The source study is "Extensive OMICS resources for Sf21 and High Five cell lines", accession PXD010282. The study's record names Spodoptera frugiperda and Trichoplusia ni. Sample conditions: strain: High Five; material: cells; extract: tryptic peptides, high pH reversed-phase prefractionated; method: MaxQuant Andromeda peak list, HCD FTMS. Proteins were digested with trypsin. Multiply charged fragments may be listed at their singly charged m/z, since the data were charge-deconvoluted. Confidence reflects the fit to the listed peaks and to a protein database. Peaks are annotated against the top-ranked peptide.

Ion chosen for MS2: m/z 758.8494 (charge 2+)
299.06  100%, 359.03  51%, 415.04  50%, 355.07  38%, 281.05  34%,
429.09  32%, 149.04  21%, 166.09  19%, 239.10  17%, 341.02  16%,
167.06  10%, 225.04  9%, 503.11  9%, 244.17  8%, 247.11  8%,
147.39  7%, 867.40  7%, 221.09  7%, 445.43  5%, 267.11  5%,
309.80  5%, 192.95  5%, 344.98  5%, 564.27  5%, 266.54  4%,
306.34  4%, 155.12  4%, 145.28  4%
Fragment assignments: y2 244.17, b2 247.11, y7 867.40
First choice: VM(ox)QQFM(ox)SQFNPK, probability 90%
Monoisotopic mass: 1515.6850 Da; Bond coverage: 3 of 11; Precursor neutral mass: 1515.684 Da; Stretches of unproven order: V1-M2, Q3-F5, M6-N10, P11-K12